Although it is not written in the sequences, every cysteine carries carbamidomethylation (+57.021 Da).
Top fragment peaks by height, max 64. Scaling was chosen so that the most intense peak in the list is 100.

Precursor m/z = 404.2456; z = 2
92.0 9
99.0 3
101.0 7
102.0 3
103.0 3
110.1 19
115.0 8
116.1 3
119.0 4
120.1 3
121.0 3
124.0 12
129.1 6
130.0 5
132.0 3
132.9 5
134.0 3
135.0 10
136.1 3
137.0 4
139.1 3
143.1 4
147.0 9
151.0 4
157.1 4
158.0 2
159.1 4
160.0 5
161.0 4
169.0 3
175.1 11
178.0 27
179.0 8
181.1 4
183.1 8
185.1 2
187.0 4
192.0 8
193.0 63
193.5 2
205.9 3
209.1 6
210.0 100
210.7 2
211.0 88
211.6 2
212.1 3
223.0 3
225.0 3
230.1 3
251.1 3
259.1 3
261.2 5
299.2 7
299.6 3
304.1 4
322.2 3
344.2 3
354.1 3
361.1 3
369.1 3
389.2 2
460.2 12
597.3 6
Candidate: PLHALTR (0.75) / other (0.25)
Peak labels: imm H at 110.1, y1 at 175.1, a2 at 183.1, b2-H2O at 193.0, b4++ at 210.0, y3 at 389.2, y4 at 460.2, y5 at 597.3

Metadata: The digest was prepared with trypsin. Spectra were acquired by HCD fragmentation. Fragments were measured at unit resolution, so match them within 0.5 m/z.